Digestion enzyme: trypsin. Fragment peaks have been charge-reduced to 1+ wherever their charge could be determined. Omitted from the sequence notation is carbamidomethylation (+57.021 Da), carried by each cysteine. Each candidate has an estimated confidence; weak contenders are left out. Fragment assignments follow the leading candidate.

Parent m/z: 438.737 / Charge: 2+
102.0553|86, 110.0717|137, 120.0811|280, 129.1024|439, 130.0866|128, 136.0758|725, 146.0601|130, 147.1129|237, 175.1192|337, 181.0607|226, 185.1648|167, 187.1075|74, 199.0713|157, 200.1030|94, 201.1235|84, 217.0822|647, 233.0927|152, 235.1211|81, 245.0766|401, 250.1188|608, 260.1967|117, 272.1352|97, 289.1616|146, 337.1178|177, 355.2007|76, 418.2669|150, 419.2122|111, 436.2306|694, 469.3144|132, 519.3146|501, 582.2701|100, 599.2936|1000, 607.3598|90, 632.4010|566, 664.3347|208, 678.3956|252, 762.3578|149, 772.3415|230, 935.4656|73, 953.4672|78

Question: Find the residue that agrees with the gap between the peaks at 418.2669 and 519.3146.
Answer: The residue mass of threonine (T) is 101.0477, which matches the gap of 101.0477.

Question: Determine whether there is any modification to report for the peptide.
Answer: No modifications to list.

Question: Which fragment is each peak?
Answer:
m/z 147.1129: y1
m/z 260.1967: y2
m/z 418.2669: y4
m/z 519.3146: y5
m/z 632.4010: y6
m/z 245.0766: b2
m/z 129.1024: y1-H2O
m/z 130.0866: y1-NH3
m/z 201.1235: y4-NH3++
m/z 217.0822: a2
m/z 102.0553: immonium E

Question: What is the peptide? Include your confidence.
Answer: {"DELTGTLK": "very high, 99%"}